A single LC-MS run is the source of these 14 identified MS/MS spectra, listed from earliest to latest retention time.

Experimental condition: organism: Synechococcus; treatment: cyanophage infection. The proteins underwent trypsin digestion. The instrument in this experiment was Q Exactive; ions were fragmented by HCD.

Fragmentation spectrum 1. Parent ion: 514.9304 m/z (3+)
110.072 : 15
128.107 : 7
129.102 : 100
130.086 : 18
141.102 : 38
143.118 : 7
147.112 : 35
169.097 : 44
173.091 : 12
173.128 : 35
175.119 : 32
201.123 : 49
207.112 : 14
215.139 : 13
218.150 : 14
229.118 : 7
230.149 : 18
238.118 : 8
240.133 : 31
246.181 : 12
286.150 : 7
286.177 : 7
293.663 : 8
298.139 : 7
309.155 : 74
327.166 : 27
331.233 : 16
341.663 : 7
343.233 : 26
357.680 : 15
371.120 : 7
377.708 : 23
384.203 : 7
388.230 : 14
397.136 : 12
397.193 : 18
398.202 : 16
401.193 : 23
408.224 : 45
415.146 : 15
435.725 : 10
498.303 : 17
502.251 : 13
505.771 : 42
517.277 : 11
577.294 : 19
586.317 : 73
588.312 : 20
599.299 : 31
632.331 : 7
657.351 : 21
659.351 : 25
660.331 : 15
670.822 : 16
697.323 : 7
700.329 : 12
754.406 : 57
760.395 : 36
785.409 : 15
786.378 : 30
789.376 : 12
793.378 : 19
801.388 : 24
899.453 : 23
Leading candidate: ADKSAGSTAPAPEAAAK, 90%
Theoretical neutral mass: 1541.7686 Da
Error: +0.5 ppm
Backbone bonds with an ion: 5 of 16
Residues the ladder does not order: A1-A9, P12-A15
Assignments:
ion	m/z
y1-18	129.102
y1-17	130.086
y1	147.112
y2-17	201.123
y2	218.150
int(APA)	240.133
y6^2	293.663
b3-17	298.139
y8^2	377.708
y6	586.317
y7	657.351
b8-18	700.329
y8	754.406
b9	789.376

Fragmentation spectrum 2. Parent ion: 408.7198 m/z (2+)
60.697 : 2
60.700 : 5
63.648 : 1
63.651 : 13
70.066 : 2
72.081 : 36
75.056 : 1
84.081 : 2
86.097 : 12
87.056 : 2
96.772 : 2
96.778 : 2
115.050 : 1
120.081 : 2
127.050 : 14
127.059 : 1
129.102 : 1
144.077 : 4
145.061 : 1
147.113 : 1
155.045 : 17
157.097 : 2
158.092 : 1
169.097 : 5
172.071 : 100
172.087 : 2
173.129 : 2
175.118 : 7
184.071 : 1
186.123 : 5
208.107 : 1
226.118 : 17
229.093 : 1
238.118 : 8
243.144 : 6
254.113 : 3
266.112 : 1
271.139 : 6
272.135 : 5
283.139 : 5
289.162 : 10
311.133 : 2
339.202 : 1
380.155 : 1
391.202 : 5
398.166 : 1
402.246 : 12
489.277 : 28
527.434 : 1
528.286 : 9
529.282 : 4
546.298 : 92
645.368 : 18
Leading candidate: GNVGSINR, 99%
Theoretical neutral mass: 815.4250 Da
Error: +0.1 ppm
Backbone bonds with an ion: 6 of 7
Residues the ladder does not order: G1-N2
Assignments:
ion	m/z
immonium V	72.081
immonium L/I	86.097
immonium N	87.056
int(GS-18)	127.050
int(VG-28)	129.102
a2	144.077
int(GS)	145.061
b2-17	155.045
int(VG)	157.097
y1-17	158.092
b2	172.071
y1	175.118
a3	243.144
b3-17	254.113
b3	271.139
y2-17	272.135
y2	289.162
b4-17	311.133
b5-17	398.166
y3	402.246
y4	489.277
y5	546.298
y6	645.368

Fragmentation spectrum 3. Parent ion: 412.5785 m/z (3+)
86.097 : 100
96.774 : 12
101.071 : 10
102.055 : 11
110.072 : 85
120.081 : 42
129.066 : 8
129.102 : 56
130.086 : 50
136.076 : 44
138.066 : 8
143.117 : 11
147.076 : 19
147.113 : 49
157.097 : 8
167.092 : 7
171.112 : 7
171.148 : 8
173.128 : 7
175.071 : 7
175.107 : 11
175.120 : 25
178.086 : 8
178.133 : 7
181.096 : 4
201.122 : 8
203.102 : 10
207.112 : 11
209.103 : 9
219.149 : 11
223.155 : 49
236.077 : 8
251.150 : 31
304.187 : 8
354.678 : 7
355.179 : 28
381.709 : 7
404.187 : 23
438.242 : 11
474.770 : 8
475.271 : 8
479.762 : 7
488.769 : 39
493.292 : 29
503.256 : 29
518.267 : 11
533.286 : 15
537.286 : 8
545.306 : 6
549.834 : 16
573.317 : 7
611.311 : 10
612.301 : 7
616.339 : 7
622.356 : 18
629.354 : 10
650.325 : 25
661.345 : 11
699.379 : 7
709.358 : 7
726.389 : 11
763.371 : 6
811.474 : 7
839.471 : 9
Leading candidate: HITVRPGNTLK, 99%
Theoretical neutral mass: 1234.7146 Da
Error: -0.8 ppm
Backbone bonds with an ion: 6 of 10
Residues the ladder does not order: T3-R5, P6-N8
Assignments:
ion	m/z
immonium L/I	86.097
immonium H	110.072
y1-18	129.102
y1-17	130.086
y1	147.113
int(TV-28)	173.128
int(TV)	201.122
a2	223.155
b2	251.150
b5^2	304.187
b8^2	438.242
b9-18^2	479.762
b9^2	488.769
y9^2	493.292
b10^2	545.306
y10^2	549.834
y6	629.354

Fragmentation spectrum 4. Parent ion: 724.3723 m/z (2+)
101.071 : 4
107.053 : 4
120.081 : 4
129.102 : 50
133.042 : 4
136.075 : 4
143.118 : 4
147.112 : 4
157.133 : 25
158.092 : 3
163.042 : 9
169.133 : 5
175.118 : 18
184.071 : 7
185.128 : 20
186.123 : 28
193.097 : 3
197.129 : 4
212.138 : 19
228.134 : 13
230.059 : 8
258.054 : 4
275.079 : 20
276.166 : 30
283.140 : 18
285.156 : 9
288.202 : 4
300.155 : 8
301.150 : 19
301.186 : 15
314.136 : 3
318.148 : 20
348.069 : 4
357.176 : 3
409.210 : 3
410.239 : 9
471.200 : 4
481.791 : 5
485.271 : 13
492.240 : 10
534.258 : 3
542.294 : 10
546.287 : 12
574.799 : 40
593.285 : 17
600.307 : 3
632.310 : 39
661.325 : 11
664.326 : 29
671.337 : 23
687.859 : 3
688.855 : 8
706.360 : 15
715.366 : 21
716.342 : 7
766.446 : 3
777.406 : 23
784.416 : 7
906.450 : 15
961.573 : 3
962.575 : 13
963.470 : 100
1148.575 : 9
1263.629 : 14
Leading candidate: AIDGKGEIATSETR, 99%
Theoretical neutral mass: 1446.7314 Da
Error: -1.0 ppm
Backbone bonds with an ion: 12 of 13
Residues the ladder does not order: S11-E12
Assignments:
ion	m/z
a2	157.133
y1-17	158.092
y1	175.118
b2	185.128
int(GK)	186.123
y2	276.166
b3	300.155
int(DGK)	301.150
b4	357.176
b5	485.271
y4	492.240
b6	542.294
y10^2	546.287
y11^2	574.799
y5	593.285
y12^2	632.310
y6	664.326
b7	671.337
y13^2	688.855
prec-18^2	715.366
y7	777.406
b8	784.416
y8	906.450
y9	963.470
y11	1148.575
y12	1263.629

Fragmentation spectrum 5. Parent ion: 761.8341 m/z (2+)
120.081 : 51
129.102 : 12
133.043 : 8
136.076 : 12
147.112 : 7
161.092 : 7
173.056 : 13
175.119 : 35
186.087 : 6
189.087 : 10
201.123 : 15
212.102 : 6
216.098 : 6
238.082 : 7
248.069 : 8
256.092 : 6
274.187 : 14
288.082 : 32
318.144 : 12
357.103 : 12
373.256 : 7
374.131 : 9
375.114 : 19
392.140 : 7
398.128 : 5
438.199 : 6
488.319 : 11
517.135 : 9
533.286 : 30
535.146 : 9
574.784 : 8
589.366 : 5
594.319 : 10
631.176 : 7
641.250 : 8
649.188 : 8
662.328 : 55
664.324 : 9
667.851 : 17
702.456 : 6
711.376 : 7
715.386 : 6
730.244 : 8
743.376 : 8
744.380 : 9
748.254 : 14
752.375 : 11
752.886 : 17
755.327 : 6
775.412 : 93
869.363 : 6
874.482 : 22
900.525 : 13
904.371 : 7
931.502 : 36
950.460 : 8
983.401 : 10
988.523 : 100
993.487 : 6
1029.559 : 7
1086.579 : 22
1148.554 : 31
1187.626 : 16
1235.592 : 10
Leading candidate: DGDSC[Carbamidomethyl]GGVIEC[Carbamidomethyl]VVR, 99%
Theoretical neutral mass: 1521.6552 Da
Error: -1.0 ppm
Backbone bonds with an ion: 12 of 13
Residues the ladder does not order: D1-G2
Assignments:
ion	m/z
immonium C(cam)	133.043
b2	173.056
y1	175.119
int(SC[Carbamidomethyl])	248.069
y2	274.187
b3	288.082
b4-18	357.103
y3	373.256
b4	375.114
b5-18	517.135
y4	533.286
b5	535.146
y10^2	574.784
b7-18	631.176
b7	649.188
y5	662.328
b8-18	730.244
b8	748.254
y6	775.412
y7	874.482
y8	931.502
y9	988.523
y10	1148.554
y11	1235.592

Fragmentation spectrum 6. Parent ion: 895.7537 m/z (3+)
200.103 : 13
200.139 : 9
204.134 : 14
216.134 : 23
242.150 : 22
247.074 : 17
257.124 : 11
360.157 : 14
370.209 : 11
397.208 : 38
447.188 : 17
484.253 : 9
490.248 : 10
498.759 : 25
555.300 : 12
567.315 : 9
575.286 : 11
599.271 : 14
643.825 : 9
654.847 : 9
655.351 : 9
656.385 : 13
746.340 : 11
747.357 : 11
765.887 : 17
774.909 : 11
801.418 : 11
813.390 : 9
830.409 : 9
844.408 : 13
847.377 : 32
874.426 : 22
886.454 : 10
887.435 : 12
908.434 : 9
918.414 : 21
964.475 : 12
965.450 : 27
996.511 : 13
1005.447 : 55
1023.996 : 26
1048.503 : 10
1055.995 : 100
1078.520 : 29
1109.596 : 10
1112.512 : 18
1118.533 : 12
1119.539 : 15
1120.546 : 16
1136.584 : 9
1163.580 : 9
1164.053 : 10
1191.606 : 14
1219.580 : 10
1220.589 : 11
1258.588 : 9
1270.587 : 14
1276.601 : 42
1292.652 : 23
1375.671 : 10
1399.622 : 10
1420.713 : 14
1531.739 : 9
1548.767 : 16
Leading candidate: MDLSKPSTQANLESAFGGESM[Oxidation]ANRK, 90%
Theoretical neutral mass: 2684.2534 Da
Error: -5.3 ppm
Backbone bonds with an ion: 9 of 24
Residues the ladder does not order: M1-D2, P6-L12, S14-A15, G18-K25
Assignments:
ion	m/z
b2	247.074
b3	360.157
b4	447.188
b5	575.286
b12^2	643.825
prec-64^3	874.426
y8	908.434
y9	965.450
y20-64^2	1023.996
y20^2	1055.995
y10	1112.512
y22^2	1163.580
y12	1270.587
y13	1399.622

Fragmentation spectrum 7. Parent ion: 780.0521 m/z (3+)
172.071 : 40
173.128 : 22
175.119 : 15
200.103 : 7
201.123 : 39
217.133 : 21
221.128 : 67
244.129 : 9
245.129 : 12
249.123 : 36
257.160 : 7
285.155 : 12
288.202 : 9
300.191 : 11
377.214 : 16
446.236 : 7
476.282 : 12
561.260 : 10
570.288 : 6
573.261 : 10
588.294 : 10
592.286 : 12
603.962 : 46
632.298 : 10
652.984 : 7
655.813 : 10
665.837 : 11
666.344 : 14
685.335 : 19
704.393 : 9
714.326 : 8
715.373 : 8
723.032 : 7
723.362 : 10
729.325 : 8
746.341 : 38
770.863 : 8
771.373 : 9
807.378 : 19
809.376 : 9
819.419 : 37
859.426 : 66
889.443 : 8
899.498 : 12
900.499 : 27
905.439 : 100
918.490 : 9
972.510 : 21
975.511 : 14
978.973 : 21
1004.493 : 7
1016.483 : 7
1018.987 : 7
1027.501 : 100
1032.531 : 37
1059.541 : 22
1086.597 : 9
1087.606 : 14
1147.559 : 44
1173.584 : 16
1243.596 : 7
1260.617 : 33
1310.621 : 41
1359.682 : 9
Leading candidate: GNLPFPVSVHDEENTREELR, 90%
Theoretical neutral mass: 2337.1349 Da
Error: -0.2 ppm
Backbone bonds with an ion: 8 of 19
Residues the ladder does not order: G1-N2, P6-V7, S8-V9, H10-E18
Assignments:
ion	m/z
b2	172.071
y1	175.119
a3	257.160
b3	285.155
y2	288.202
y17^3	685.335
y11^2	714.326
y18^3	723.032
y18^3 M+1	723.362
y13^2	807.378
y15^2	905.439
y16^2	978.973
y17-17^2	1018.987
y17^2	1027.501
Apparently also in the isolation window: SIVSNSIINADAEAR (2+), giving b2 201.123, b3 300.191, y4 446.236, y5 561.260, b6 588.294, y6 632.298, y7 746.341, y8 859.426, y9 972.510, y10 1059.541, y11 1173.584, y12 1260.617, y13 1359.682

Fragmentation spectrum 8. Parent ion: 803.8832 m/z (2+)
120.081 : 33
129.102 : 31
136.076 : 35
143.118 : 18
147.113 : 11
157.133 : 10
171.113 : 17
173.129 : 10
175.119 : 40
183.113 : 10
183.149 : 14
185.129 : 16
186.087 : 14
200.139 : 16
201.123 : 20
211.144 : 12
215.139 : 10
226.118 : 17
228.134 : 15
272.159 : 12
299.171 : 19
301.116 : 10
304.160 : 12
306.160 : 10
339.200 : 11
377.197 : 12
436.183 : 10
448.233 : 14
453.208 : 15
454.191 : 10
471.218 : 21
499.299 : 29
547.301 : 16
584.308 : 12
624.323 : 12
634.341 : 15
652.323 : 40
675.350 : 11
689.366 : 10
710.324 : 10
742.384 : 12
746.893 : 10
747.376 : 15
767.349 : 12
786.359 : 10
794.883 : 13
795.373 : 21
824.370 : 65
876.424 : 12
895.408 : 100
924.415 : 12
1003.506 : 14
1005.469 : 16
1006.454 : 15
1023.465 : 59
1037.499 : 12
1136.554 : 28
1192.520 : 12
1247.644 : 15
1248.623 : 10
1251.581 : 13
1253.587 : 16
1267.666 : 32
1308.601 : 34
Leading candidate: LGQGDLQAGDGFAAMR, 99%
Theoretical neutral mass: 1605.7569 Da
Error: -3.2 ppm
Backbone bonds with an ion: 13 of 15
Residues the ladder does not order: L1-G2, G11-F12
Assignments:
ion	m/z
immonium F	120.081
a2	143.118
b2	171.113
y1	175.119
int(GQ)	186.087
b3	299.171
int(QGD)	301.116
y2	306.160
y3	377.197
y4	448.233
b5-18	453.208
b5-17	454.191
b5	471.218
b6	584.308
y6	652.323
y14-17^2	710.324
y7	767.349
prec-18^2	794.883
prec-17^2	795.373
y8	824.370
y9	895.408
y10	1023.465
y11	1136.554
y12	1251.581
y13	1308.601

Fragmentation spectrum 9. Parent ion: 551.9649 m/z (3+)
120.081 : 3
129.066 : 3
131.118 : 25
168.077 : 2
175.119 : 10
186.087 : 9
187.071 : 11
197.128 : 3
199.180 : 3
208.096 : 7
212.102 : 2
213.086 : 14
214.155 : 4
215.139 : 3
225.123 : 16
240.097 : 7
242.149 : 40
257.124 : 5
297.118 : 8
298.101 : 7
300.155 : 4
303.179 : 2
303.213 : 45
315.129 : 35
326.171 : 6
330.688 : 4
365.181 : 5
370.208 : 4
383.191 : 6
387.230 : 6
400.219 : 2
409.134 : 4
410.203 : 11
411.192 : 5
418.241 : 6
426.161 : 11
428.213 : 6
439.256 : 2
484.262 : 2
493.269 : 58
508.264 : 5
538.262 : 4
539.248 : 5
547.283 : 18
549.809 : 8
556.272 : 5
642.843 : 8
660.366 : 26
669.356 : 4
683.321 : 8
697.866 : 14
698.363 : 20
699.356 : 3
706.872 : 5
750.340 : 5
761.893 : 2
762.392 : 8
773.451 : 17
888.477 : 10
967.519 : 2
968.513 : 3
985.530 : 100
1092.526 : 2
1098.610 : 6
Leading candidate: IQQGEIPDILEDKR, 99%
Theoretical neutral mass: 1652.8733 Da
Error: -0.3 ppm
Backbone bonds with an ion: 11 of 13
Residues the ladder does not order: I1-Q2, G4-E5
Assignments:
ion	m/z
y1	175.119
int(QG)	186.087
int(GE)	187.071
int(PD)	213.086
a2	214.155
b2-17	225.123
b2	242.149
int(QQ)	257.124
int(QGE-18)	297.118
int(GEI)	300.155
y2	303.213
int(QGE)	315.129
int(IPD)	326.171
y5^2	330.688
b3	370.208
y6^2	387.230
b4-17	410.203
y3	418.241
int(QGEI)	428.213
int(IPDI)	439.256
y8-18^2	484.262
y8^2	493.269
b5-18	538.262
b5-17	539.248
y4	547.283
y9^2	549.809
b5	556.272
y11^2	642.843
y5	660.366
b6	669.356
int(PDILED)	683.321
y12-18^2	697.866
y12-17^2	698.363
y12^2	706.872
y13-18^2	761.893
y13-17^2	762.392
y6	773.451
y7	888.477
y8-18	967.519
y8-17	968.513
y8	985.530
y9	1098.610

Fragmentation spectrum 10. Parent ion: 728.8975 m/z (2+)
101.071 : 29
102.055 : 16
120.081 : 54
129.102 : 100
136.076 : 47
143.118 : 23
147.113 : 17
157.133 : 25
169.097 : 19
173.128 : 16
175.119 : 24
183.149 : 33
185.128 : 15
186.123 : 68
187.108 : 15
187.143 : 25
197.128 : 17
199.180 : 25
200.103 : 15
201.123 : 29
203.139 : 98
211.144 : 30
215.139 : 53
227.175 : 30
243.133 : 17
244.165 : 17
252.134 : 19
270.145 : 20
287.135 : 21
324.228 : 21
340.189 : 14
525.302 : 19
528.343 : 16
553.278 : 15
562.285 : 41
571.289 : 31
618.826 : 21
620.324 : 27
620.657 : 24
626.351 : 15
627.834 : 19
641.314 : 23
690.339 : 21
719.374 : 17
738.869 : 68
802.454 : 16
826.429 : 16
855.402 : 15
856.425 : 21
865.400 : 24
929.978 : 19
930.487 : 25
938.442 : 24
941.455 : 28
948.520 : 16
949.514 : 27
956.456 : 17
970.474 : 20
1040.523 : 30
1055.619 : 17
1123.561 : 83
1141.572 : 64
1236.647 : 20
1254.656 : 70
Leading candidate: GKPELTAEDVTLLA, 99%
Theoretical neutral mass: 1455.7821 Da
Error: -1.1 ppm
Backbone bonds with an ion: 8 of 13
Residues the ladder does not order: G1-K2, P3-L5, A7-E8, L13-A14
Assignments:
ion	m/z
immonium E	102.055
b2-17	169.097
y2-18	185.128
b2	186.123
y2	203.139
b7-18^2	340.189
b5	525.302
b11-18^2	562.285
b11^2	571.289
b12-18^2	618.826
b6	626.351
b12^2	627.834
int(PELTAE)	641.314
b8	826.429
b9	941.455
b10	1040.523
b11-18	1123.561
b11	1141.572
b12-18	1236.647
b12	1254.656

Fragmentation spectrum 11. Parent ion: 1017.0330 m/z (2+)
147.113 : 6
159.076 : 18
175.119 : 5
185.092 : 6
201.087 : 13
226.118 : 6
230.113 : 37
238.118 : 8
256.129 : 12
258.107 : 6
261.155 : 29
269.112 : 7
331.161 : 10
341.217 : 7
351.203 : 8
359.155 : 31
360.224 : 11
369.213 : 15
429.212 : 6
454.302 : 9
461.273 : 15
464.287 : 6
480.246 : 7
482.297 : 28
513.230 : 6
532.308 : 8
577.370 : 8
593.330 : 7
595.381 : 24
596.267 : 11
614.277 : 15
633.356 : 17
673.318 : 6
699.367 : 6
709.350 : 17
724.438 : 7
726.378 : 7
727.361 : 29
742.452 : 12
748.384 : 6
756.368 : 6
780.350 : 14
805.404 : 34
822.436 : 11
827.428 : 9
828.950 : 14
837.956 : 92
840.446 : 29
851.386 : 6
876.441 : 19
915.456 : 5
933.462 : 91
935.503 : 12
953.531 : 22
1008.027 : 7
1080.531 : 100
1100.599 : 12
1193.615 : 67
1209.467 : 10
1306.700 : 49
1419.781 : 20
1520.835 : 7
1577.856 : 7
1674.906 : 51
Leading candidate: TGAEPGTLLLFGAGDTATVNK, 99%
Theoretical neutral mass: 2032.0477 Da
Error: +1.8 ppm
Backbone bonds with an ion: 19 of 20
Residues the ladder does not order: T1-G2
Assignments:
ion	m/z
y1	147.113
b2	159.076
int(AE)	201.087
b3	230.113
int(PGT-18)	238.118
int(PGT)	256.129
int(GAE)	258.107
y2	261.155
a4	331.161
b4	359.155
y3	360.224
int(PGTL)	369.213
y4	461.273
int(PGTLL)	482.297
b6	513.230
y5	532.308
int(PGTLLL)	595.381
b7-18	596.267
b7	614.277
y6	633.356
a8	699.367
b8-18	709.350
b8	727.361
y7	748.384
y8	805.404
b9-18	822.436
y17-18^2	828.950
y17^2	837.956
b9	840.446
y9	876.441
y10-18	915.456
y10	933.462
b10	953.531
prec-18^2	1008.027
y11	1080.531
b11	1100.599
y12	1193.615
y13	1306.700
y14	1419.781
y15	1520.835
y16	1577.856
y17	1674.906

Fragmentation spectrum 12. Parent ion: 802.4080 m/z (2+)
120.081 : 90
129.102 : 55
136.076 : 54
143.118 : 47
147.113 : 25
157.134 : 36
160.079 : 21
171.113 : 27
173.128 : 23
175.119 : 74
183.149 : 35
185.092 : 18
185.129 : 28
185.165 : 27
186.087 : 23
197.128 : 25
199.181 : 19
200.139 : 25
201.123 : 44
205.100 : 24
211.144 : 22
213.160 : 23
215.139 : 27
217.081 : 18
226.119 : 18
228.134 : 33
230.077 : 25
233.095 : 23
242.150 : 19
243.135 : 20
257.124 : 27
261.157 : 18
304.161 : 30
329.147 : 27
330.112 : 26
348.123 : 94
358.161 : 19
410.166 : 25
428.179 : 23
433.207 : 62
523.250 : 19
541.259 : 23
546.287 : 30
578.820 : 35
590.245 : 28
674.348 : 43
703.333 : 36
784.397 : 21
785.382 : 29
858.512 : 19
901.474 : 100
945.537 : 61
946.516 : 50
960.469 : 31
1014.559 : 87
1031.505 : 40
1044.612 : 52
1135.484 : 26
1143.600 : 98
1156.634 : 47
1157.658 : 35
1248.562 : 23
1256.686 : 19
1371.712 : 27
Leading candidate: MTDIELVQQLEER, 90%
Theoretical neutral mass: 1602.7923 Da
Error: +5.7 ppm
Backbone bonds with an ion: 10 of 12
Residues the ladder does not order: M1-T2, V7-Q8
Assignments:
ion	m/z
y1	175.119
a2	205.100
b2	233.095
y2	304.161
b3-18	330.112
b3	348.123
int(DIE)	358.161
y3	433.207
y4	546.287
b5	590.245
y5	674.348
b6	703.333
b7-18	784.397
y6-17	785.382
y7	901.474
y8	1014.559
y9	1143.600
y10	1256.686
y11	1371.712

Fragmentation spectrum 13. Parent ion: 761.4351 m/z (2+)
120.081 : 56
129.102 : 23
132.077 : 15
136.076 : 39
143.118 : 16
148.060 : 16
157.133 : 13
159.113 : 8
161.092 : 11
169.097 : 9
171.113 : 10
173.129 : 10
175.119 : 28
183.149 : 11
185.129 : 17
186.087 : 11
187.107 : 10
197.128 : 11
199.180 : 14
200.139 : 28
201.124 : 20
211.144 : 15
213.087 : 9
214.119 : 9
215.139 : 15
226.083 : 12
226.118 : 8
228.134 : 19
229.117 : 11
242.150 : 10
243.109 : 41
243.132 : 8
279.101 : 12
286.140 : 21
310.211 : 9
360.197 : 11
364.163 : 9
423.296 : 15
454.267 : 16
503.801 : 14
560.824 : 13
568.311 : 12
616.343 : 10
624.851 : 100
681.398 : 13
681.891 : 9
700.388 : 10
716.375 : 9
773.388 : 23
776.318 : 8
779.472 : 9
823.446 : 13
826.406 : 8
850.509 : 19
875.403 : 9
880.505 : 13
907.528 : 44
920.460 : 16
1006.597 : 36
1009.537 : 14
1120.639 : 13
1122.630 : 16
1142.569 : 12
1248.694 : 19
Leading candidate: IPLVLDQAGVNQLAA, 99%
Theoretical neutral mass: 1520.8562 Da
Error: -0.4 ppm
Backbone bonds with an ion: 9 of 14
Residues the ladder does not order: I1-P2, L3-V4, L5-Q7
Assignments:
ion	m/z
y2	161.092
a2	183.149
b2	211.144
b4	423.296
b7	779.472
b8	850.509
b9	907.528
b10	1006.597
b11	1120.639
b12	1248.694

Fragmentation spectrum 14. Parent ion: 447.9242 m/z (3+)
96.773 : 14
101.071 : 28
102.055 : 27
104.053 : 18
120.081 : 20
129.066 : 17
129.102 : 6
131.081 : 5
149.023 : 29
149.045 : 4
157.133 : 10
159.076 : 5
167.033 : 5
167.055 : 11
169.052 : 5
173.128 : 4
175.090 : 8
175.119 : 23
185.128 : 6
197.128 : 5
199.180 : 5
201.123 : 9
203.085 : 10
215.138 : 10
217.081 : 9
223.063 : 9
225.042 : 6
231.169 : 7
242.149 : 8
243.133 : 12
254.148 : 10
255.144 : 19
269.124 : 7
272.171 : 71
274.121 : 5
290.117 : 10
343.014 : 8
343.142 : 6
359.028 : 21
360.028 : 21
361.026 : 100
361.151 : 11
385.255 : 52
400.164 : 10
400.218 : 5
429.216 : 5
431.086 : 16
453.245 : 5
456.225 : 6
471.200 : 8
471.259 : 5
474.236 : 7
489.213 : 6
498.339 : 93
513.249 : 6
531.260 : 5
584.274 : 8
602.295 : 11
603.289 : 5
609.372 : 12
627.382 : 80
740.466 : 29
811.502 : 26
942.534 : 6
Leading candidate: GALSAMALELLPR, 99%
Theoretical neutral mass: 1340.7486 Da
Error: +1.6 ppm
Backbone bonds with an ion: 10 of 12
Residues the ladder does not order: G1-A2, S4-A5
Assignments:
ion	m/z
a2	101.071
immonium E	102.055
immonium M	104.053
b2	129.066
int(SA-28)	131.081
int(AL-28)	157.133
int(SA)	159.076
int(LS-28)	173.128
int(AM-28)	175.090
y1	175.119
int(AL)	185.128
int(LS)	201.123
int(AM)	203.085
int(LE-28)	215.138
b3	242.149
int(LE)	243.133
y2-17	255.144
y2	272.171
int(AMA)	274.121
int(SAM)	290.117
int(SAMA)	361.151
y3	385.255
b5	400.218
y4	498.339
b6-18	513.249
b6	531.260
b7	602.295
y5-18	609.372
y5	627.382
y6	740.466
y7	811.502
y8	942.534